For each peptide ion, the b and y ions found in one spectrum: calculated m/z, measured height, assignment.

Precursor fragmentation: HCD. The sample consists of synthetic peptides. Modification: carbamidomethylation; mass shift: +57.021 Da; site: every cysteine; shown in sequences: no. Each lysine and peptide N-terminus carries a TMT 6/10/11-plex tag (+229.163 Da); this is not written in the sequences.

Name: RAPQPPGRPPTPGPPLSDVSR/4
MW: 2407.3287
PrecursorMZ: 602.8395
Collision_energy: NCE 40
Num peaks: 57
175.12 56 y1
193.64 16 b1(2+)
229.16 6 b2(2+)
262.15 9 y2
277.68 12 b3(2+)
341.71 54 b4(2+)
361.22 100 y3
363.89 5 b8(3+)
386.27 10 b1
387.21 13 y7(2+)
390.24 18 b5(2+)
396.24 3 b9(3+)
428.59 2 b10(3+)
435.74 37 y8(2+)
438.77 3 b6(2+)
457.31 5 b2
462.27 12 b11(3+)
467.28 7 b7(2+)
476.25 8 y4
494.62 2 b12(3+)
512.77 8 y10(2+)
513.63 76 b13(3+)
545.33 10 b8(2+)
545.98 26 b14(3+)
554.36 21 b3
563.28 30 y5
576.31 4 y17(3+)
578.33 20 b15(3+)
593.85 2 b9(2+)
616.03 15 b16(3+)
642.38 3 b10(2+)
645.04 11 b17(3+)
660.35 12 y13(2+)
676.36 26 y6
682.42 22 b4
683.38 81 b18(3+)
692.90 15 b11(2+)
716.40 4 b19(3+)
738.40 2 y14(2+)
741.43 4 b12(2+)
745.41 8 b20(3+)
766.91 9 y15(2+)
769.94 81 b13(2+)
773.42 100 y7
815.44 59 y16(2+)
818.47 2 b14(2+)
863.97 69 y17(2+)
870.47 26 y8
923.54 2 b16(2+)
927.49 29 y9
933.55 4 b7
976.52 11 y19(2+)
1012.04 3 y20(2+)
1024.54 69 y10
1125.59 4 y11
1222.64 4 y12
1319.70 18 y13

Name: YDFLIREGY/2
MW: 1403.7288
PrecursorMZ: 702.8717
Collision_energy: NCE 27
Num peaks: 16
182.08 9 y1
239.10 10 y2
368.15 4 y3
393.23 19 b1
508.26 100 b2
519.30 35 b6(2+)
524.25 6 y4
583.82 23 b7(2+)
612.33 14 b8(2+)
637.33 7 y5
655.33 21 b3
750.41 9 y6
768.41 54 b4
881.50 35 b5
897.48 98 y7
1012.51 25 y8

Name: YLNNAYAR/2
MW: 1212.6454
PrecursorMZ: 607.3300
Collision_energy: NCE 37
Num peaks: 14
175.12 100 y1
246.16 7 y2
393.23 37 b1
409.22 5 y3
480.26 8 y4
506.32 19 b2
594.30 7 y5
620.36 29 b3
708.34 19 y6
734.40 50 b4
805.44 69 b5
821.43 37 y7
968.50 26 b6
1039.54 21 b7

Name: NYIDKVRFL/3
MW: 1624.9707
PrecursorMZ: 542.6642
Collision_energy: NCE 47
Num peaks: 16
132.10 7 y1
279.17 12 y2
344.21 100 b1
435.27 12 y3
446.30 23 y5(2+)
503.82 11 y6(2+)
507.28 95 b2
534.34 10 y4
546.83 48 b5(2+)
560.36 3 y7(2+)
596.36 9 b6(2+)
620.36 22 b3
735.39 64 b4
891.60 4 y5
1006.62 6 y6
1119.71 3 y7

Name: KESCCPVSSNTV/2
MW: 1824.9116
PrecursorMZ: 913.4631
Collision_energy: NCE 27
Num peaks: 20
219.13 5 y2
333.18 3 y3
420.21 1 y4
507.24 6 y5
587.43 5 b1
610.81 5 b6(2+)
660.35 83 b7(2+)
703.36 19 y7
703.86 49 b8(2+)
716.47 6 b2
747.38 31 b9(2+)
804.40 78 b10(2+)
854.92 100 b11(2+)
863.39 4 y8
963.53 5 b4
1110.46 1 y10
1123.56 13 b5
1319.69 13 b7
1406.72 4 b8
1493.75 2 b9

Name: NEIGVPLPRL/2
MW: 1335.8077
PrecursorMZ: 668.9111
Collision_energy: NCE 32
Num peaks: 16
288.20 3 y2
344.21 49 b1
385.26 33 y3
473.26 100 b2
498.34 3 y4
586.34 44 b3
595.39 60 y5
603.36 69 b9(2+)
643.36 44 b4
694.46 8 y6
742.43 96 b5
751.48 40 y7
839.48 5 b6
864.57 27 y8
952.57 40 b7
993.61 11 y9

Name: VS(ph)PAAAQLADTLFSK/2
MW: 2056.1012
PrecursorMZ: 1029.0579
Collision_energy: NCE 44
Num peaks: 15
329.24 100 b1
376.28 89 y1
463.31 95 y2
496.24 12 b2
610.38 73 y3
664.33 13 b4
723.46 25 y4
735.36 11 b5
824.51 47 y5
934.46 5 b7
939.53 21 y6
1010.57 18 y7
1123.66 13 y8
1251.71 5 y9
1393.79 4 y11